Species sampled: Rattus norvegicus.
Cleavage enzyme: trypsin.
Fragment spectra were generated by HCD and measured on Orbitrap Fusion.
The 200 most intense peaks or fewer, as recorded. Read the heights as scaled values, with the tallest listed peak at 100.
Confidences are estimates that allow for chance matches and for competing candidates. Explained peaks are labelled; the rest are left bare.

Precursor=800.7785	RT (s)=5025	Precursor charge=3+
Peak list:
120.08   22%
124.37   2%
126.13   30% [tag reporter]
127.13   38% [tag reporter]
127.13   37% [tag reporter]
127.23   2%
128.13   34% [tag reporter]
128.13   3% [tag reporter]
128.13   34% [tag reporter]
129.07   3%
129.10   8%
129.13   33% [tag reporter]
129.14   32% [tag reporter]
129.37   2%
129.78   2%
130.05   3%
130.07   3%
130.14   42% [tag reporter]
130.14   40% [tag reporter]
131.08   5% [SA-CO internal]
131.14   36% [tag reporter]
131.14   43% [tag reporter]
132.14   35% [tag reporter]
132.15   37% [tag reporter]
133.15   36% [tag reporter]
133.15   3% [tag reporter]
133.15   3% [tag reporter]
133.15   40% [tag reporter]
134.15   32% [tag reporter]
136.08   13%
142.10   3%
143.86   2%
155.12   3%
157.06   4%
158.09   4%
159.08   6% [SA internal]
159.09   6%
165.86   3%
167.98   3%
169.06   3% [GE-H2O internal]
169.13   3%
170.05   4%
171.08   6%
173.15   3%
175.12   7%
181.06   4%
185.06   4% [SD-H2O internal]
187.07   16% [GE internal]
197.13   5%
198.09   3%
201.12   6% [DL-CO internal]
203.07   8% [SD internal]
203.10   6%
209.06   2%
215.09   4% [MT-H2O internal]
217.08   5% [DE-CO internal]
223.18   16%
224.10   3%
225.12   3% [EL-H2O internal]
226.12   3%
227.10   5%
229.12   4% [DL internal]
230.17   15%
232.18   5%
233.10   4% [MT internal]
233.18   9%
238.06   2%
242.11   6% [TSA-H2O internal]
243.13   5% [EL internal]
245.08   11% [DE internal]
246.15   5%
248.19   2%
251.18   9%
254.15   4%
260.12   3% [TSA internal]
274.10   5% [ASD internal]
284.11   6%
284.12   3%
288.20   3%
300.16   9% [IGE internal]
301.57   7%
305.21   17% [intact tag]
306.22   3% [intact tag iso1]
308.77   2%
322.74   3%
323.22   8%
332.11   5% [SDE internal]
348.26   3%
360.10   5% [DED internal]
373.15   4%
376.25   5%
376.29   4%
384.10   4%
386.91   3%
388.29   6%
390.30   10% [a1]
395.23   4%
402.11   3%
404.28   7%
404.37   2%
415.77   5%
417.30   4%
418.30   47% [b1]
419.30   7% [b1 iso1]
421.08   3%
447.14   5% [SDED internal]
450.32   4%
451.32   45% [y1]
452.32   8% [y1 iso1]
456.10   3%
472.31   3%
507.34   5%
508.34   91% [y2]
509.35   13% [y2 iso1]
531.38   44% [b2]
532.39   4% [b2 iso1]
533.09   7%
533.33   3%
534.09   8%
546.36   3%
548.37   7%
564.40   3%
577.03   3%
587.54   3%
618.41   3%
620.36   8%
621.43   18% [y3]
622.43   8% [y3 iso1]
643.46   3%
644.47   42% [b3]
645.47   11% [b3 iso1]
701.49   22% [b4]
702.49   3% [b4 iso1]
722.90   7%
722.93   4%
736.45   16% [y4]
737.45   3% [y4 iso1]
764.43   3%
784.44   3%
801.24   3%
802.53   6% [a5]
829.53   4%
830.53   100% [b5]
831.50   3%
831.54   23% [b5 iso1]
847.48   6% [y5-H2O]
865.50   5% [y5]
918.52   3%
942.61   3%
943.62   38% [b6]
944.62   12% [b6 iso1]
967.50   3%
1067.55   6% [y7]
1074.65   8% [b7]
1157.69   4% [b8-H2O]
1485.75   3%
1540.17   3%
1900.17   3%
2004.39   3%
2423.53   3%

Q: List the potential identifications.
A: [TMTpro]-ILIGELMTSASDEDLGK[TMTpro]
P(correct): 0.99

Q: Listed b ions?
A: b1, b2, b3, b4, b5, b6 and b7.